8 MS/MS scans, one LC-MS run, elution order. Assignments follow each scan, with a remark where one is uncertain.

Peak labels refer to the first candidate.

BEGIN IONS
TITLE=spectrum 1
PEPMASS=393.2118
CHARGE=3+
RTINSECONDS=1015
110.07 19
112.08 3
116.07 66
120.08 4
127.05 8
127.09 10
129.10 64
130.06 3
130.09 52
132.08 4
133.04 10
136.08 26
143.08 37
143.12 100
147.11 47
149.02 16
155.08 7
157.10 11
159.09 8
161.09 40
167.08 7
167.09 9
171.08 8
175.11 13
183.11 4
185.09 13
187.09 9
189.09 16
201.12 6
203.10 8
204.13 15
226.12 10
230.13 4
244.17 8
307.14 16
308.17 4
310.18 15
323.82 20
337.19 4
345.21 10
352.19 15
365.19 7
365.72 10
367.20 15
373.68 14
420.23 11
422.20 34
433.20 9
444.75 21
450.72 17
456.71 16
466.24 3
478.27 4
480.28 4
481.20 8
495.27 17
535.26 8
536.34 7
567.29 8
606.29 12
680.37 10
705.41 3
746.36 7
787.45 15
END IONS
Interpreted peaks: y1+ +K (147.11), y2+ +Y (310.18), y4+ +LI (536.34), y5++ +H(+57.02) (365.72), y6+ +G (787.45), y7++ +T (444.75), y8++ +T (495.27), b2+ +ST (189.09), y1-H2O+ (129.10), y1-NH3+ (130.09), b2-H2O+ (171.08), a2+ (161.09), internal GH(+57.02)L (365.19), internal GH(+57.02)LI (478.27), imm H (110.07), imm Y (136.08)
Interpretation: STTTGH(+57.02)LIYK (0.75); else something else (0.25)

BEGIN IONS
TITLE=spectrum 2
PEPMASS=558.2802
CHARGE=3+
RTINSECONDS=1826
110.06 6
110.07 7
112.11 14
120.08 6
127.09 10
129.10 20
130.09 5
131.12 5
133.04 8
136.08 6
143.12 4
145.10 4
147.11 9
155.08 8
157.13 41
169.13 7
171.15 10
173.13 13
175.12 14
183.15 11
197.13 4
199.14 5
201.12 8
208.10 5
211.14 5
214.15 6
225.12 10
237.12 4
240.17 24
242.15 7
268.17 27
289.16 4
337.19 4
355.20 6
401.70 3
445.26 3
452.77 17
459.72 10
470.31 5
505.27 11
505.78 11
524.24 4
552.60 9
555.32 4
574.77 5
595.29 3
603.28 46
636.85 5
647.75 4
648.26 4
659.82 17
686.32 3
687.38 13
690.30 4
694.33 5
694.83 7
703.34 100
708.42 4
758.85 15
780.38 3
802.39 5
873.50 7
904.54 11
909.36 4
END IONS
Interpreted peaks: y1+ +R (175.12), y3+ +NR (445.26), y7++ (459.72), y8++ +E (524.24), y9++ +T (574.77), y10++ +G (603.28), y11++ +I (659.82), b2+ +(+26.02)-LQ (268.17), b3+ +S (355.20), y5-NH3+ (686.32), y12-H2O++ (694.33), y12-NH3++ (694.83), y13-NH3++ (758.85), b3-H2O+ (337.19), a1+ (112.11), a2+ (240.17), p-NH3+++ (552.60), internal SI-CO (173.13), internal SI (201.12)
Interpretation: (+26.02)-LQSIGTENTEENRR (0.80); else something else (0.20)

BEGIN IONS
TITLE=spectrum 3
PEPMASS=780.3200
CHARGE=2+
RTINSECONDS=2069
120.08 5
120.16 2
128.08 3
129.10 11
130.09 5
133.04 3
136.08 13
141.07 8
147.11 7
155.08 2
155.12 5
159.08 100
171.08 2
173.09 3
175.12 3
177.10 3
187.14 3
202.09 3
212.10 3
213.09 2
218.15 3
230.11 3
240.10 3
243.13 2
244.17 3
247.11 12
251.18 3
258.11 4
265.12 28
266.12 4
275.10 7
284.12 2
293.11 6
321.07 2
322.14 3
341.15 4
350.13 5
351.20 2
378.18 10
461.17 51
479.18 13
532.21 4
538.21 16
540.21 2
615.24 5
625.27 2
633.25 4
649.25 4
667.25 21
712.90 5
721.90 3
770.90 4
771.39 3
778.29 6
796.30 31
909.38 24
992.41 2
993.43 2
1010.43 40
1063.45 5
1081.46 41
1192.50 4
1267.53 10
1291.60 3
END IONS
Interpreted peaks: y1+ +K (147.11), y2+ +A (218.15), y3+ +C(+57.02) (378.18), y4+ +C(+57.02) (538.21), y5+ +E (667.25), y6+ +E (796.30), y7+ +L (909.38), y8+ +T (1010.43), y9+ +A (1081.46), y10+ +E(+57.02) (1267.53), b2+ +EY (293.11), b3+ +E(+57.02) (479.18), y1-H2O+ (129.10), y1-NH3+ (130.09), y5-H2O+ (649.25), y6-H2O+ (778.29), y8-H2O+ (992.41), y9-H2O+ (1063.45), b2-H2O+ (275.10), b3-H2O+ (461.17), b4-H2O+ (532.21), b5-H2O+ (633.25), a2+ (265.12), internal AT-H2O (155.08), internal AT (173.09), internal E(+57.02)A-CO (230.11), internal E(+57.02)A-H2O (240.10), internal LE (243.13), internal E(+57.02)A (258.11), internal C(+57.02)C(+57.02) (321.07), internal YE(+57.02)-CO (322.14), internal YE(+57.02) (350.13), imm C(cam) (133.04), imm Y (136.08)
Interpretation: EYE(+57.02)ATLEEC(+57.02)C(+57.02)AK (0.70); else something else (0.30)

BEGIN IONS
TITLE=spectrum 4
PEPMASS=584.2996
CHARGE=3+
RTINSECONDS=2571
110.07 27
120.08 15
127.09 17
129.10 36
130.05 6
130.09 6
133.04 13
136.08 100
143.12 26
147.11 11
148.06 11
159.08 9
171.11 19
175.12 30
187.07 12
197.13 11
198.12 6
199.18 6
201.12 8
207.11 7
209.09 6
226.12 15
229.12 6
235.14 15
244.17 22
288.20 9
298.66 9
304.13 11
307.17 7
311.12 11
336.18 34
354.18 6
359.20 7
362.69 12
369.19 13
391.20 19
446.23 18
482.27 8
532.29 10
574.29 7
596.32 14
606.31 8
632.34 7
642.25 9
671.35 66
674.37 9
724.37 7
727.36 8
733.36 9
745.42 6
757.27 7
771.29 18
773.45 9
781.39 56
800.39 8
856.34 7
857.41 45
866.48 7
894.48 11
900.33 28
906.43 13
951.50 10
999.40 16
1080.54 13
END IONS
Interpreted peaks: y1+ +R (175.12), y3+ +PS (359.20), y4+ +S (446.23), y5+ +Q (574.29), y6+ +P (671.35), y6++ (336.18), y7+ +E (800.39), y8+ +G (857.41), b3+ +(+26.02)-RAD (369.19), b4+ +L (482.27), b5+ +N (596.32), b5++ (298.66), b6+ +Q (724.37), b6++ (362.69), b7+ +G (781.39), b7++ (391.20), b8+ +I (894.48), b9+ +G (951.50), b10+ +E (1080.54), b6-NH3++ (354.18), a8+ (866.48)
Interpretation: (+26.02)-RADLNQGIGEPQSPSR (0.65); else something else (0.35)

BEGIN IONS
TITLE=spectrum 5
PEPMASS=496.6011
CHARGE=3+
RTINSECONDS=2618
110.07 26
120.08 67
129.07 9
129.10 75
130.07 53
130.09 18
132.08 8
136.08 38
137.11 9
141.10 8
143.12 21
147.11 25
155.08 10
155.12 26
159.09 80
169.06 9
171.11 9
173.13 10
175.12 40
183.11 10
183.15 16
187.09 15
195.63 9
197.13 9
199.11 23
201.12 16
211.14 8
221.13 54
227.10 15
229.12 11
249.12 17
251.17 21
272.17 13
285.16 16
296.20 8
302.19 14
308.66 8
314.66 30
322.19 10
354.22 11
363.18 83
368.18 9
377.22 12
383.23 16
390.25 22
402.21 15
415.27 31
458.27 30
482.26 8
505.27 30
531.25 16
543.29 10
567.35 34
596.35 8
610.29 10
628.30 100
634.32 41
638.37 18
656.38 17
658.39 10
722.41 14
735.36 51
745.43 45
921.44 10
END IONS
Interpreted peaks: y1+ +R (175.12), y3+ +SK (390.25), y3++ (195.63), y4+ +D (505.27), y5+ +E (634.32), y6+ +T (735.36), y7+ +W (921.44), b3+ +(+26.02)-IKD (383.23), b5+ +IA (567.35), b6++ +W (377.22), y5-H2O++ (308.66), b2-NH3+ (251.17), b3-H2O++ (183.11), imm W (159.09)
Interpretation: (+26.02)-IKDIAWTEDSKR (0.85); else something else (0.15)
PTMs: an acetaldehyde adduct on the N-terminus | Precursor mass error: +2.3 ppm | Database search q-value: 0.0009

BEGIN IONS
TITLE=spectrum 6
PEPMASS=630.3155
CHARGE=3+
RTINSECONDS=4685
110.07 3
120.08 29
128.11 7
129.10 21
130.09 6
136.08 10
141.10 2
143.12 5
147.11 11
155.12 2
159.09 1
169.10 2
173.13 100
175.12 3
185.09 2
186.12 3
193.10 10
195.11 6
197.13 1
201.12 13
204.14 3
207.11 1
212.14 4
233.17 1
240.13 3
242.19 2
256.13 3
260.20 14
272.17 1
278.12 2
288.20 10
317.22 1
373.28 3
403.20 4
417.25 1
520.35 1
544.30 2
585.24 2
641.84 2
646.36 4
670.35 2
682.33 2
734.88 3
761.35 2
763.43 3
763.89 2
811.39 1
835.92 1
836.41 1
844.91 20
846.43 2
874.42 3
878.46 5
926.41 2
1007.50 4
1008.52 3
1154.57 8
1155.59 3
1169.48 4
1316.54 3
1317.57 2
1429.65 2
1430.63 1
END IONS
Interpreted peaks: y1+ +K (147.11), y2+ +L (260.20), y3+ +I (373.28), y4+ +F (520.35), y6+ +EN (763.43), y7+ +D (878.46), y8+ +E (1007.50), y9+ +F (1154.57), y10++ +K(+57.02) (670.35), y11++ +E (734.88), y13++ +YG (844.91), b2+ +SI (201.12), y1-H2O+ (129.10), y1-NH3+ (130.09), y2-H2O+ (242.19), y13-H2O++ (835.92), y13-NH3++ (836.41), b4-H2O+ (403.20), a2+ (173.13), imm F (120.08), imm Y (136.08)
Interpretation: SIYGEK(+57.02)FEDENFILK (0.60); else SIYGE(+57.02)KFEDENFILK (0.10); else something else (0.30)
The peaks do not settle the modification site.

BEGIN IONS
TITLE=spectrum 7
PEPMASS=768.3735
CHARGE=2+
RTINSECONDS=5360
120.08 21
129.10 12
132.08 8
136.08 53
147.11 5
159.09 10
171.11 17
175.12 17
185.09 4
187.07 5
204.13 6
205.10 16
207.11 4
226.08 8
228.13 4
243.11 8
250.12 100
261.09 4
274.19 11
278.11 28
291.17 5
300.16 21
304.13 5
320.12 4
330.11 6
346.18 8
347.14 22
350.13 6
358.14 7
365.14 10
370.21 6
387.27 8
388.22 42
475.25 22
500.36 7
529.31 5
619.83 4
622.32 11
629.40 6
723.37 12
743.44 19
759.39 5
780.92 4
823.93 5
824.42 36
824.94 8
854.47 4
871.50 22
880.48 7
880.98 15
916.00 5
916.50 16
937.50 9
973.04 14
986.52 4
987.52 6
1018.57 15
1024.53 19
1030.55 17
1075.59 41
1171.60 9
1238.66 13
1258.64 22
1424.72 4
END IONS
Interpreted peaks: y1+ +K (147.11), y2+ +G (204.13), y3+ +S (291.17), y4+ +P (388.22), y5+ +S (475.25), y6+ +F (622.32), y7+ +T (723.37), y8+ +T (824.42), y9+ +L (937.50), y10+ +S (1024.53), y11+ +F (1171.60), y12+ +S (1258.64), b2+ +(+57.02)-GY (278.11), b3+ +S (365.14), y1-H2O+ (129.10), y4-H2O+ (370.21), b3-H2O+ (347.14), a2+ (250.12), internal SP (185.09), imm F (120.08), imm Y (136.08)
Interpretation: (+57.02)-GYSFSLTTFSPSGK (0.65); else something else (0.35)

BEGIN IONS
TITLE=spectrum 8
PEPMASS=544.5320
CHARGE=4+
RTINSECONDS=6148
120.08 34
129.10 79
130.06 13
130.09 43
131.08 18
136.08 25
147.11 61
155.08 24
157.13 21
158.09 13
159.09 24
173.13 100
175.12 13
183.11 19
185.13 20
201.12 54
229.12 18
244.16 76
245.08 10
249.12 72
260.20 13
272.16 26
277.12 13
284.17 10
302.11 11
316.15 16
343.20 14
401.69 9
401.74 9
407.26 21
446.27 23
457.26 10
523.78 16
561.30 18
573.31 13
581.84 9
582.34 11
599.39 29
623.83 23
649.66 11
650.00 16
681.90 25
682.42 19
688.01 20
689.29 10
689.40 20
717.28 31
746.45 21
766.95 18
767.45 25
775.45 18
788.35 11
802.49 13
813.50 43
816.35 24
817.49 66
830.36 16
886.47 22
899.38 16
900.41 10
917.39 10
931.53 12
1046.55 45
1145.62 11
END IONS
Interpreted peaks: y1+ +K (147.11), y2+ +I (260.20), y3+ +W (446.27), y4+ +D (561.30), y5+ +K (689.40), y6++ +L (401.74), y7+ +E (931.53), y8+ +D (1046.55), y8++ (523.78), y9+ +V (1145.62), y9++ (573.31), y10++ +T (623.83), y17+++ (649.66), y18+++ +D (688.01), b2+ +ID (229.12), b8+ (830.36), y1-H2O+ (129.10), y1-NH3+ (130.09), y7-H2O++ (457.26), a2+ (201.12), internal D(-18.01)GF (302.11), internal TVD (316.15), imm F (120.08), imm W (159.09), y17+++ M+1 (650.00)
Interpretation: IDGDKD(-18.01)GFVTVDELKDWIK (0.40); else IDGD(-18.01)KDGFVTVDELKDWIK (0.40); else something else (0.20)
The peaks do not settle the modification site.

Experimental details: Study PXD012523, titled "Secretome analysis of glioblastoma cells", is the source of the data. Source organism: Homo sapiens. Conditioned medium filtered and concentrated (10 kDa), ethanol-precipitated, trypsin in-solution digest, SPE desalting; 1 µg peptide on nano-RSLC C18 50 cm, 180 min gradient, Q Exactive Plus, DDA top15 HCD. Recorded for this sample: strain: LN308 glioblastoma cell line; material: conditioned medium (secretome); medium: serum-free DMEM; extract: ethanol-precipitated proteins, tryptic digest. Digestion was done with trypsin. Fragmented using HCD.